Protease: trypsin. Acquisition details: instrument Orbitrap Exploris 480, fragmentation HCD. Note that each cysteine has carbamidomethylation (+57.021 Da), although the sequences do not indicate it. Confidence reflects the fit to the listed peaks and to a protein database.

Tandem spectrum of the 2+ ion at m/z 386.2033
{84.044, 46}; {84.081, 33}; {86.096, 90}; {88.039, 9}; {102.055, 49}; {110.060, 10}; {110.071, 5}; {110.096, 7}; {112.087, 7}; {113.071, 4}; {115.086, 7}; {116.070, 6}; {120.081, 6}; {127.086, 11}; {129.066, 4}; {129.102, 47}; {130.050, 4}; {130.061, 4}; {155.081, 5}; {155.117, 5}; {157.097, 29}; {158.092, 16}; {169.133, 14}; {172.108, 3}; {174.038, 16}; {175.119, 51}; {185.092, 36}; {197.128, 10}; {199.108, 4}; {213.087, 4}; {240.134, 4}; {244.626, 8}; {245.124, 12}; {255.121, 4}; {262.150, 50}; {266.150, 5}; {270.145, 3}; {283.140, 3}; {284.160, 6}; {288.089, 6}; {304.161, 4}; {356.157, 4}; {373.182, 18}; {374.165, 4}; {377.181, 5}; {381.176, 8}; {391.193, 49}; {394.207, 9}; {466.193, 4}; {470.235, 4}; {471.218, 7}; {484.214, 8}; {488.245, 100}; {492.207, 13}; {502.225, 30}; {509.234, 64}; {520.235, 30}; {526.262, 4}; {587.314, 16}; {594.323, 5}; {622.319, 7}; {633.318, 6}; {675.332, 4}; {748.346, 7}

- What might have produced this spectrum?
  1. SPVPSER | almost certain, 99%

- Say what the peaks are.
  488.245 = y4 | 175.119 = y1 | 102.055 = imm(E) | 391.193 = y3 | 84.044 = imm(E-H2O) | 185.092 = b2 | 157.097 = a2 | 373.182 = y3-H2O | 587.314 = y5 | 158.092 = y1-NH3 | 244.626 = y4²⁺ | 112.087 = imm(R-NH3) | 471.218 = y4-NH3 | 284.160 = b3 | 266.150 = b3-H2O | 470.235 = y4-H2O | 304.161 = y2 | 374.165 = y3-NH3

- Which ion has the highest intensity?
  Peak m/z 488.245 -> y4: the last 4 residues (PSER), charge 1+.

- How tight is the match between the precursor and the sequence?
  The calculated value is m/z 386.2034, and the resulting error is -0.3 ppm.

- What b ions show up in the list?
  b2 and b3.

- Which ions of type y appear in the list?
  y1, y2, y3, y4 and y5.